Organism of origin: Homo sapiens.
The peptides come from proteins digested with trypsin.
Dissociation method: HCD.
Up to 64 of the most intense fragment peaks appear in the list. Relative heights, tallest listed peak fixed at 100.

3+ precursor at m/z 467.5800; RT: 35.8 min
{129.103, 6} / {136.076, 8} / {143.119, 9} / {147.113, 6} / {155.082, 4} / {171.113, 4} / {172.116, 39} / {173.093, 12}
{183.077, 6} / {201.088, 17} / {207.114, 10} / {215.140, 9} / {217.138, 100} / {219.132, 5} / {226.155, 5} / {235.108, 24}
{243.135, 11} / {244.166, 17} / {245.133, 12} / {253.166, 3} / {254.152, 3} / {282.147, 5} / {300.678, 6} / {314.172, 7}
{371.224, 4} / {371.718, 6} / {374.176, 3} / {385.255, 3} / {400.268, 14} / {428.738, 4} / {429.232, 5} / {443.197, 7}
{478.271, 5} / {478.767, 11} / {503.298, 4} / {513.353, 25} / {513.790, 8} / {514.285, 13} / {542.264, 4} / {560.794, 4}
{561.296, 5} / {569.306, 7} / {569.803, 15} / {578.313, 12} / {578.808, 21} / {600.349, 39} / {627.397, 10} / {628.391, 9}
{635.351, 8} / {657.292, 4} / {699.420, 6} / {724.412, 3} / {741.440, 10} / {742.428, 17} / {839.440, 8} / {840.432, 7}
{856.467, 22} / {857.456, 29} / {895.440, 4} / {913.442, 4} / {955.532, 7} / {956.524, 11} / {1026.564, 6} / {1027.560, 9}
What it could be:
1. MIEAVDN(deam)NLRPK: 50%
2. MIEAVDNN(deam)LRPK: 45%
Protein match: Anoctamin-6 (ANO6, Q4KMQ2)
Protein positions: 897-908
Organism: Homo sapiens
Neutral mass: 1399.718 Da
Matched peaks, taking the likeliest candidate: {"a2": 217.138, "y7": 857.456, "y4": 513.353, "y10++": 578.808, "y2": 244.166, "y6": 742.428, "int EA": 201.088, "y10-H2O++": 569.803, "y3": 400.268, "y9++": 514.285, "b2": 245.133, "int EA-CO": 173.093, "y8++": 478.767, "y8": 956.524, "int IE": 243.135, "y5": 627.397, "int AV-CO": 143.119, "y9": 1027.560, "int IE-CO": 215.140, "y11++": 635.351, "y7-H2O": 839.440, "int IEA": 314.172, "y7-NH3": 840.432, "int EA-H2O": 183.077, "y6++": 371.718, "y1-H2O": 129.103, "y1": 147.113, "y7++": 429.232, "y2-H2O": 226.155, "int AV": 171.113, "b3": 374.176}